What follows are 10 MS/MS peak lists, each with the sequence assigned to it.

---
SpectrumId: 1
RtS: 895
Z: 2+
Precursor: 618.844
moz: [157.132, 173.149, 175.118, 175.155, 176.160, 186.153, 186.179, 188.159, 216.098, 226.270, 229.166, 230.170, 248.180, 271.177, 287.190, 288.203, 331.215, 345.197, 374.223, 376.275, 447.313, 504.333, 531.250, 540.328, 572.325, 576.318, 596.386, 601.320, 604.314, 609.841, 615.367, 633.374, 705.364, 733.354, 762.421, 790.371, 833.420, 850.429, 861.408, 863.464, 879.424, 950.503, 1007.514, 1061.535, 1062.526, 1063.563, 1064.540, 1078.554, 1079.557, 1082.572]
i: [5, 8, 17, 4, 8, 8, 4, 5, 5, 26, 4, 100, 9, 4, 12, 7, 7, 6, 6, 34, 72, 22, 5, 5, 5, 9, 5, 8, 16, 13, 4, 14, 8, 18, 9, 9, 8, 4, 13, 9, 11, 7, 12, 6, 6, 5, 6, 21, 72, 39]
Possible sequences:
  (tmt)-GSTEEGAK(tmt) | 0.99
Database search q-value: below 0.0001; Taxon: Homo sapiens; Residues whose order the peaks leave open: none
Marked peaks: {"230.170": "whole tag", "287.190": "b1", "374.223": "b2", "376.275": "y1", "447.313": "y2", "504.333": "y3", "576.318": "a4", "604.314": "b4", "609.841": "prec-18^2+", "615.367": "y4-18", "633.374": "y4", "705.364": "a5", "733.354": "b5", "762.421": "y5", "790.371": "b6", "833.420": "a7", "861.408": "b7", "863.464": "y6", "950.503": "y7"}

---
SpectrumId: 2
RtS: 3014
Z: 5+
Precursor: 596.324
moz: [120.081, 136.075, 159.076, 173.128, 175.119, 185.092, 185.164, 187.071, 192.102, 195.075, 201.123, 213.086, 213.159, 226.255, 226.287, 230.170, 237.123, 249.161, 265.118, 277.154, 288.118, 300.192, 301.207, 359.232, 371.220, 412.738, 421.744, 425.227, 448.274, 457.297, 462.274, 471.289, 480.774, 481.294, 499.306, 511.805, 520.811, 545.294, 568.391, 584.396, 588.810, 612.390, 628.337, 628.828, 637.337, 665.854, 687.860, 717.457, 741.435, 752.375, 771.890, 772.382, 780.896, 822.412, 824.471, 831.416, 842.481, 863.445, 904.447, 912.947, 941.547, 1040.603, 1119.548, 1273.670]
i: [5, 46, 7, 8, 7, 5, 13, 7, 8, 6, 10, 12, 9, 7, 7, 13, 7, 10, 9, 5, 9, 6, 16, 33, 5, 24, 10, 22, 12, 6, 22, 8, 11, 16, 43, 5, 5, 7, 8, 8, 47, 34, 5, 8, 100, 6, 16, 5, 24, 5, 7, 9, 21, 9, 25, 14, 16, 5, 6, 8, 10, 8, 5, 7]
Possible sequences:
  (tmt)-APTIETVVLYTGETPSEQDQGK(tmt)R | 0.99
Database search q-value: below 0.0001; Taxon: Homo sapiens; Residues whose order the peaks leave open: P2-T3, V8-L9, Q18-D19, Q20-K22
Marked peaks: {"136.075": "imm(Y)", "159.076": "TG internal", "173.128": "TV-28 internal", "175.119": "y1", "185.092": "PS internal", "185.164": "VL-28 internal", "187.071": "GE internal", "201.123": "TV internal", "213.159": "VL internal", "230.170": "whole tag", "237.123": "YT-28 internal", "249.161": "LY-28 internal", "265.118": "YT internal", "277.154": "LY internal", "288.118": "TGE internal", "300.192": "TVV internal", "301.207": "b1", "359.232": "y4^2+", "425.227": "y9^3+", "480.774": "y6^2+", "481.294": "b3-18", "499.306": "b3", "545.294": "y7^2+", "584.396": "a4", "588.810": "y8^2+", "612.390": "b4", "628.337": "y9-18^2+", "628.828": "y9-17^2+", "637.337": "y9^2+", "687.860": "y10^2+", "717.457": "y4", "741.435": "b5", "752.375": "y11^2+", "771.890": "y12-18^2+", "772.382": "y12-17^2+", "780.896": "y12^2+", "822.412": "y13-18^2+", "824.471": "b6-18", "831.416": "y13^2+", "842.481": "b6", "912.947": "y14^2+", "941.547": "b7", "1273.670": "y9"}

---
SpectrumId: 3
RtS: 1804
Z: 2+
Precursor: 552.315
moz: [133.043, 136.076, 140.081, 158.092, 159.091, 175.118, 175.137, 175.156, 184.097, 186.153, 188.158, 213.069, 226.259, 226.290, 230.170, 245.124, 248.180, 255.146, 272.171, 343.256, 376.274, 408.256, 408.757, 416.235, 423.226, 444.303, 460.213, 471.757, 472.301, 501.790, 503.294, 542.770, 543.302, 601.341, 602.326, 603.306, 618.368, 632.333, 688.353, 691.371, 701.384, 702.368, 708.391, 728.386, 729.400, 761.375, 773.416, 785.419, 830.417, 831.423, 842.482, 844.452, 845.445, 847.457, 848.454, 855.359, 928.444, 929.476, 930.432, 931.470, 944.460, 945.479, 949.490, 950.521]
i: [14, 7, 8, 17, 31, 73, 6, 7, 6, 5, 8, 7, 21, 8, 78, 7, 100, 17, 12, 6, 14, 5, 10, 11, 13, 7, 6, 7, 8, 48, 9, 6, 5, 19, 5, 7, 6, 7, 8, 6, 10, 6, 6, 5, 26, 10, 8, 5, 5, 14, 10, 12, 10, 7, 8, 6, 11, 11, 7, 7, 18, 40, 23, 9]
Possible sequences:
  (tmt)-LEEQLSR | 0.98
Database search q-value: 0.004; Residues whose order the peaks leave open: none
Marked peaks: {"158.092": "y1-17", "175.118": "y1", "230.170": "whole tag", "245.124": "y2-17", "343.256": "b1", "444.303": "a2", "472.301": "b2", "503.294": "y4", "543.302": "prec-18^2+", "601.341": "b3", "632.333": "y5", "729.400": "b4", "761.375": "y6", "842.482": "b5"}

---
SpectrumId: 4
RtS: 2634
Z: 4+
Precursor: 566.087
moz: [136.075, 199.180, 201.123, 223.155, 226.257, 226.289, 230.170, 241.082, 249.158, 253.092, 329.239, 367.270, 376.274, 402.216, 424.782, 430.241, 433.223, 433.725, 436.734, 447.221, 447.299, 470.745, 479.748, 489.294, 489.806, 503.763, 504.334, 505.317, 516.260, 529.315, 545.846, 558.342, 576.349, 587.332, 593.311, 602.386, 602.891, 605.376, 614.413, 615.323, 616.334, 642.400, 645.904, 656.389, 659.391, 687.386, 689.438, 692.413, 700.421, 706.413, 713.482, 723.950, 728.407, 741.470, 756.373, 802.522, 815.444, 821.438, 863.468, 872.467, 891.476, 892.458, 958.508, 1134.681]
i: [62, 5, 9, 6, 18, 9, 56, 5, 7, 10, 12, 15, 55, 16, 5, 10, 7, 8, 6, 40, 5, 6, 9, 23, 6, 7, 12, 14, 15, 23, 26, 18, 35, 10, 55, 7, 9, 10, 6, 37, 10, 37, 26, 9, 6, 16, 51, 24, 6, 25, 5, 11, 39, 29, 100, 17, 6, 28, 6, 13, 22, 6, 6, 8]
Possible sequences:
  (tmt)-VTQEQGVSLLEDK(tmt)K(tmt) | 0.99
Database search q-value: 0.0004; Taxon: Homo sapiens; Residues whose order the peaks leave open: T2-Q3, L10-E11
Marked peaks: {"230.170": "whole tag", "329.239": "b1", "367.270": "y2^2+", "376.274": "y1", "424.782": "y3^2+", "545.846": "y5^2+", "558.342": "b3", "602.386": "y6^2+", "602.891": "y6^2+ isotope", "645.904": "y7^2+", "659.391": "a4", "687.386": "b4", "723.950": "y9^2+", "815.444": "b5", "872.467": "b6"}

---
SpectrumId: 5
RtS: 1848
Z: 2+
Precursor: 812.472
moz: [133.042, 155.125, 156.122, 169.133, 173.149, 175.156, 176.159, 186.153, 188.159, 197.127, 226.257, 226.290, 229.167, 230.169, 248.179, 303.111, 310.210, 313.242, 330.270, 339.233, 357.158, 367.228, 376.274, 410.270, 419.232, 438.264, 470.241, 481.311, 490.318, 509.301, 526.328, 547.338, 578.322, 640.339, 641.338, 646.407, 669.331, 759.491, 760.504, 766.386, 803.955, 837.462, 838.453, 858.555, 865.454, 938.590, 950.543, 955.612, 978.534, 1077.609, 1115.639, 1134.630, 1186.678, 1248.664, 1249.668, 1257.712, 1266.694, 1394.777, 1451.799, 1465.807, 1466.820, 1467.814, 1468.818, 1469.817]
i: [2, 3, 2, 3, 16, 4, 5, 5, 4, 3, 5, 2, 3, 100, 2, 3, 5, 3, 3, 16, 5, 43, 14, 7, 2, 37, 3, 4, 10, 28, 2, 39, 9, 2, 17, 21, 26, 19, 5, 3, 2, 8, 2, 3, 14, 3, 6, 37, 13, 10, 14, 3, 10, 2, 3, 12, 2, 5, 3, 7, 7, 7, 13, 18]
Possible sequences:
  (tmt)-HAAC(cam)PVLVGNK(tmt) | 0.99
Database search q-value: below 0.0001; Taxon: Homo sapiens; Residues whose order the peaks leave open: none
Marked peaks: {"133.042": "imm(C(cam))", "169.133": "PV-28 internal", "197.127": "PV internal", "230.169": "whole tag", "303.111": "AAC(cam) internal", "310.210": "PVL internal", "339.233": "a1", "357.158": "C(cam)PV internal", "367.228": "b1", "376.274": "y1", "410.270": "a2", "438.264": "b2", "470.241": "C(cam)PVL internal", "481.311": "a3", "490.318": "y2", "509.301": "b3", "547.338": "y3", "641.338": "a4", "646.407": "y4", "669.331": "b4", "759.491": "y5", "766.386": "b5", "803.955": "prec-17^2+", "837.462": "a6", "858.555": "y6", "865.454": "b6", "938.590": "y7-17", "950.543": "a7", "955.612": "y7", "978.534": "b7", "1077.609": "b8", "1115.639": "y8", "1134.630": "b9", "1186.678": "y9", "1248.664": "b10", "1249.668": "b10 isotope", "1257.712": "y10"}

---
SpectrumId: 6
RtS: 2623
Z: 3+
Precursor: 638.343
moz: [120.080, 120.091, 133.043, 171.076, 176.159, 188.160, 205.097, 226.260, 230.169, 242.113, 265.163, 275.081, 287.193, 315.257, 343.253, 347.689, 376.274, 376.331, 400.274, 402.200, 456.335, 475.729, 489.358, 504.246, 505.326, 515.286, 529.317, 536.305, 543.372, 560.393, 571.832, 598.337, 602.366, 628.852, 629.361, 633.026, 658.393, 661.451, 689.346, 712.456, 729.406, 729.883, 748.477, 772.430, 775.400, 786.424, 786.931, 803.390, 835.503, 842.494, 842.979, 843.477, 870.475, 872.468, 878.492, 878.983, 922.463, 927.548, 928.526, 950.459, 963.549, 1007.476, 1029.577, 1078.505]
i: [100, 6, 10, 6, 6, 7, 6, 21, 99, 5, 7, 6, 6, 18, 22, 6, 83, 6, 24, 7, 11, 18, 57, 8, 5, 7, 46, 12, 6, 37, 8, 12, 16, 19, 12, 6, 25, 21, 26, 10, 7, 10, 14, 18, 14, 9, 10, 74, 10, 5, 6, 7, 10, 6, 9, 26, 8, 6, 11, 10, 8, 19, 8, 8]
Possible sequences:
  (tmt)-GLEC(cam)NFGASSTALK(tmt) | 0.99
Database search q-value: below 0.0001; Taxon: Homo sapiens; Residues whose order the peaks leave open: none
Marked peaks: {"120.080": "imm(F)", "133.043": "imm(C(cam))", "205.097": "FG internal", "230.169": "whole tag", "275.081": "C(cam)N internal", "287.193": "b1", "376.274": "y1", "400.274": "b2", "489.358": "y2", "529.317": "b3", "543.372": "y3-17", "560.393": "y3", "661.451": "y4", "689.346": "b4", "748.477": "y5", "803.390": "b5", "835.503": "y6", "922.463": "a6", "950.459": "b6", "963.549": "y8", "1007.476": "b7", "1078.505": "b8"}

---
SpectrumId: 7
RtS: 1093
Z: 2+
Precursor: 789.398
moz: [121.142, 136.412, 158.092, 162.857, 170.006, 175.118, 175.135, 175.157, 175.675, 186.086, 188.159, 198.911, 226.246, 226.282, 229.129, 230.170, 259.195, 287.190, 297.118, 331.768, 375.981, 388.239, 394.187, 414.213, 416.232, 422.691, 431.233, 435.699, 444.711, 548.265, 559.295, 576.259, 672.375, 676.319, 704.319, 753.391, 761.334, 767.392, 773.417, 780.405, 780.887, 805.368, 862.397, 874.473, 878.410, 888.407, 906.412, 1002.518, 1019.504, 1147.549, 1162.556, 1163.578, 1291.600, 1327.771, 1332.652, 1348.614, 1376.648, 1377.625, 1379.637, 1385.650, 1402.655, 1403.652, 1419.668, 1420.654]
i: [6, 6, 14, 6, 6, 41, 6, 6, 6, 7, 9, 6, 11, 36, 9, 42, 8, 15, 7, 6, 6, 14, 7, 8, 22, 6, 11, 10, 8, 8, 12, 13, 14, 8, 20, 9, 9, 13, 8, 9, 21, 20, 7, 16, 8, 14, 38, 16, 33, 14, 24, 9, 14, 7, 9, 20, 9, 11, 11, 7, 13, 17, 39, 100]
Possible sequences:
  (tmt)-GEC(cam)QTTIQGQAR | 0.99
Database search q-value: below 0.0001; Taxon: Homo sapiens; Residues whose order the peaks leave open: G9-Q10
Marked peaks: {"158.092": "y1-17", "175.118": "y1", "186.086": "QG internal", "229.129": "y2-17", "230.170": "whole tag", "259.195": "a1", "287.190": "b1", "388.239": "a2", "414.213": "y4-17", "416.232": "b2", "431.233": "y4", "548.265": "a3", "559.295": "y5", "576.259": "b3", "672.375": "y6", "704.319": "b4", "773.417": "y7", "780.887": "prec-17^2+", "805.368": "b5", "874.473": "y8", "888.407": "b6-18", "906.412": "b6", "1002.518": "y9", "1019.504": "b7", "1147.549": "b8", "1162.556": "y10", "1291.600": "y11", "1332.652": "b10", "1385.650": "b11-18", "1403.652": "b11"}

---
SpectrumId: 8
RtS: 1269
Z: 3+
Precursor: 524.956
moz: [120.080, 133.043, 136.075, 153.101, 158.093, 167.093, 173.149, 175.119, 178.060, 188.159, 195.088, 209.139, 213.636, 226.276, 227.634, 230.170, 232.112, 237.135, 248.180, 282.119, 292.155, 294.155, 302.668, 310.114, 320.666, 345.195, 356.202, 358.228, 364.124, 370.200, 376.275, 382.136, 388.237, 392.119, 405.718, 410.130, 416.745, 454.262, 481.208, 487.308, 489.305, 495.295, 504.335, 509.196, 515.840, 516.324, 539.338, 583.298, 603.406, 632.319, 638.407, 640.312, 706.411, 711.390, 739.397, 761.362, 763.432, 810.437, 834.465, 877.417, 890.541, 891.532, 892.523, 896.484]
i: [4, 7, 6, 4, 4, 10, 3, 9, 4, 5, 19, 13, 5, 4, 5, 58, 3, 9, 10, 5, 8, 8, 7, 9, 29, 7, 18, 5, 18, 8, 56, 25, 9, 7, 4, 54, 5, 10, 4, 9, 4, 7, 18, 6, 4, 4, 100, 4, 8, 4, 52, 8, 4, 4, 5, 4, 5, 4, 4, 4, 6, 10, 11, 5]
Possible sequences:
  (tmt)-SHEGVAC(cam)VQK(tmt) | 0.99
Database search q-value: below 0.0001; Taxon: Homo sapiens; Residues whose order the peaks leave open: S1-H2
Marked peaks: {"133.043": "imm(C(cam))", "227.634": "b2^2+", "230.170": "whole tag", "292.155": "b3^2+", "320.666": "b4^2+", "370.200": "b5^2+", "376.275": "y1", "405.718": "b6^2+", "454.262": "b2", "487.308": "y2-17", "504.335": "y2", "583.298": "b3", "603.406": "y3", "739.397": "b5", "763.432": "y4", "810.437": "b6", "834.465": "y5"}

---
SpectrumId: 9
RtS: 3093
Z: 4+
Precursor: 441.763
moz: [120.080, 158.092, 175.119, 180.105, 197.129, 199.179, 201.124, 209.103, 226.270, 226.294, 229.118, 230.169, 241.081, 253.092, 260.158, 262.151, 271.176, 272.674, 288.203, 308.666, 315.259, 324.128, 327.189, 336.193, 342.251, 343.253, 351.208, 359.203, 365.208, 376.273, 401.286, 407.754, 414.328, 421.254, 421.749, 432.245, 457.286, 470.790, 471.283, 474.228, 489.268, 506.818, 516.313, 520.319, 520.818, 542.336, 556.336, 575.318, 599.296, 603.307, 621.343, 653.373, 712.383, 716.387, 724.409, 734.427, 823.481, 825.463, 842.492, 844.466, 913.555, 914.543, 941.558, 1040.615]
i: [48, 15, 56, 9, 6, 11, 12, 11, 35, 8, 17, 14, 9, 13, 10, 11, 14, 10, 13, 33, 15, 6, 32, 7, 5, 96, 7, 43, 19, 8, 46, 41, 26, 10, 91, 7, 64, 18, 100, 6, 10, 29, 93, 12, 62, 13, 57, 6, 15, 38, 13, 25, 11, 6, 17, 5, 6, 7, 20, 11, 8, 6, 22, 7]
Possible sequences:
  (tmt)-DRDLLVVAHDLIR | 0.99
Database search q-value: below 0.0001; Taxon: Homo sapiens; Residues whose order the peaks leave open: D1-D3
Marked peaks: {"158.092": "y1-17", "175.119": "y1", "201.124": "DL-28 internal", "209.103": "AH internal", "229.118": "DL internal", "230.169": "whole tag", "253.092": "HD internal", "271.176": "y2-17", "288.203": "y2", "308.666": "b3^2+", "324.128": "AHD internal", "327.189": "y5^2+", "365.208": "b4^2+", "401.286": "y3", "421.749": "b5^2+", "471.283": "b6^2+", "516.313": "y4", "520.818": "b7^2+", "556.336": "b8^2+", "599.296": "b3-17", "653.373": "y5", "712.383": "b4-17", "724.409": "y6", "823.481": "y7", "825.463": "b5-17", "842.492": "b5", "941.558": "b6"}

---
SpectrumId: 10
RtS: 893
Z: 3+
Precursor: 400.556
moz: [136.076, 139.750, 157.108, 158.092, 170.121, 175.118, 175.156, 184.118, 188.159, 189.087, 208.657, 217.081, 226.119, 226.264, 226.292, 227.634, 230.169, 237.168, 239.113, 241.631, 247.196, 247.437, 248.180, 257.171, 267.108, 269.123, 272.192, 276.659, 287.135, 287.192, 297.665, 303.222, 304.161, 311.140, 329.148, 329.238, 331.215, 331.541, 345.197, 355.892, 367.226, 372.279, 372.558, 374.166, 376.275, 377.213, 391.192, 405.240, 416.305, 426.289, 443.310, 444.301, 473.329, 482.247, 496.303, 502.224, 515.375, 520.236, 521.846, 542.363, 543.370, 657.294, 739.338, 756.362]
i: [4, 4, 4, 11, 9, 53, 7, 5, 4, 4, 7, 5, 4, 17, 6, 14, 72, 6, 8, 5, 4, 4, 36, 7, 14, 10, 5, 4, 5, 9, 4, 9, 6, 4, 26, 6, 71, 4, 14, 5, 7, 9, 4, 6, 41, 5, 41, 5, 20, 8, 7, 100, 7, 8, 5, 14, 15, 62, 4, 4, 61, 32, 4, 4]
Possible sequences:
  (tmt)-TIVHESER | 0.99
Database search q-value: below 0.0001; Taxon: Homo sapiens; Residues whose order the peaks leave open: none
Marked peaks: {"157.108": "y1-18", "158.092": "y1-17", "175.118": "y1", "189.087": "ES-28 internal", "217.081": "ES internal", "230.169": "whole tag", "239.113": "HE-28 internal", "267.108": "HE internal", "287.135": "y2-17", "303.222": "a1", "304.161": "y2", "329.148": "y5^2+", "331.215": "b1", "374.166": "y3-17", "391.192": "y3", "405.240": "b5^2+", "416.305": "a2", "426.289": "b2-18", "444.301": "b2", "502.224": "y4-18", "515.375": "a3", "520.236": "y4", "543.370": "b3", "657.294": "y5", "739.338": "y6-17", "756.362": "y6"}

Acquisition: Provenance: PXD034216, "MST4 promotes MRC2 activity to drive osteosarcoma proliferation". The origin of the sample is Homo sapiens. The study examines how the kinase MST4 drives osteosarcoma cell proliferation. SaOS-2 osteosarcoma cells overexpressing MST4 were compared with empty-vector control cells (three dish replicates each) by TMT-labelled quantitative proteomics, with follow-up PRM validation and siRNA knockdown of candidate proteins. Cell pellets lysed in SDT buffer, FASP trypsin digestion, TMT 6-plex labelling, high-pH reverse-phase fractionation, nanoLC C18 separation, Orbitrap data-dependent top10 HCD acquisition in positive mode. The sample was digested using trypsin. Measured on Orbitrap Fusion (HCD).